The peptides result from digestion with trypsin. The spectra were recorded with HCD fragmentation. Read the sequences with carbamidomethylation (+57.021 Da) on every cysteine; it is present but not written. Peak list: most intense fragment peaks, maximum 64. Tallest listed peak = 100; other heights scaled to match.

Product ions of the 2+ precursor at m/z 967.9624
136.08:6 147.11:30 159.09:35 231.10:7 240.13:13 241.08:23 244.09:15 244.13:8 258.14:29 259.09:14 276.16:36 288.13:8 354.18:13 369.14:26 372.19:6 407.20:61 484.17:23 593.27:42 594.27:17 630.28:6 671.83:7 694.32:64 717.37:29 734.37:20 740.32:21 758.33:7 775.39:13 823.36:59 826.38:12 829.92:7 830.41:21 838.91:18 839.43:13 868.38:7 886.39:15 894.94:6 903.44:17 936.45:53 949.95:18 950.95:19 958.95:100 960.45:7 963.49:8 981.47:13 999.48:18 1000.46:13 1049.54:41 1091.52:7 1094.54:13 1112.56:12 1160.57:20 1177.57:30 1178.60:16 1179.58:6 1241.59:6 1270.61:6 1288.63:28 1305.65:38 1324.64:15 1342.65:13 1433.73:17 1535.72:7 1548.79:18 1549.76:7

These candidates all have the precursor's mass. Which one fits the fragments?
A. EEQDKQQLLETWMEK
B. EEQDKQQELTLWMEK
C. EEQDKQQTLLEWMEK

Option A. Totals of matched b and y ions: 24 for A, 18 for B and 18 for C.

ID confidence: 0.99
Peak annotations:
mz,ion
147.11,y1
159.09,imm(W)
231.10,a2
241.08,b2-18
244.09,QD internal
244.13,DK internal
258.14,y2-18
259.09,b2
276.16,y2
288.13,TW internal
369.14,b3-18
372.19,QDK internal
407.20,y3
484.17,b4-18
593.27,y4
630.28,b5
671.83,b11(2+)
694.32,y5
717.37,y11(2+)
740.32,b6-18
758.33,b6
823.36,y6
829.92,y13-18(2+)
830.41,y13-17(2+)
838.91,y13(2+)
868.38,b7-18
886.39,b7
894.94,y14-17(2+)
903.44,y14(2+)
936.45,y7
958.95,precursor-18(2+)
981.47,b8-18
999.48,b8
1049.54,y8
1094.54,b9-18
1112.56,b9
1160.57,y9-17
1177.57,y9
1241.59,b10
1288.63,y10-17
1305.65,y10
1324.64,b11-18
1342.65,b11
1433.73,y11
1548.79,y12